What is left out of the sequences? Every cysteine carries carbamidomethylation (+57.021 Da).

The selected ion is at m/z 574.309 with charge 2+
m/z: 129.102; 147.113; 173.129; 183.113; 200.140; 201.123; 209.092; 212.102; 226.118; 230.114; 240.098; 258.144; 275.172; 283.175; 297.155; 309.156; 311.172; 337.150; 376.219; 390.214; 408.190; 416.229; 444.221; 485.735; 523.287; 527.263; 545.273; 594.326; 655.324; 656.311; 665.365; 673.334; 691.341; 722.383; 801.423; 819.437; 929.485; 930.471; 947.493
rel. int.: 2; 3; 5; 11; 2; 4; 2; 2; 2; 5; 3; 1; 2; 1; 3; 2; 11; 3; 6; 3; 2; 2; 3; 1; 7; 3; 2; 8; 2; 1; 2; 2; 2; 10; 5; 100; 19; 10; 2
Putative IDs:
1. VTQPGAAFTQK (0.99)
Molecular formula: C51H82N14O16
Calculated monoisotopic mass: 1146.6033 Da
Share of listed intensity explained: 88%
Backbone bonds with an ion: 9 of 10
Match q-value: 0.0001
Peak assignments:
y8 819.44
y9-H2O 929.49
b2-H2O 183.11
b3-H2O 311.17
y7 722.38
y9-NH3 930.47
y5 594.33
y4 523.29
y3 376.22
y8-H2O 801.42
TQ internal 230.11
a2 173.13
b2 201.12
PGAA internal 297.16
PGAAF internal 444.22
y1 147.11
y9 947.49
QP internal 226.12
PGAAFT internal 545.27
y6 665.37
y1-H2O 129.10
TQ-H2O internal 212.10
y2 275.17
y2-NH3 258.14

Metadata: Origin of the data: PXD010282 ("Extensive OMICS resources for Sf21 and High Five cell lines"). Organisms in this study: Spodoptera frugiperda and Trichoplusia ni. Sample conditions: strain: High Five; material: cells; extract: tryptic peptides, high pH reversed-phase prefractionated; method: MaxQuant Andromeda peak list, HCD FTMS. Cleaved with trypsin. Where isotope peaks gave a fragment's charge, it was converted to its singly charged m/z.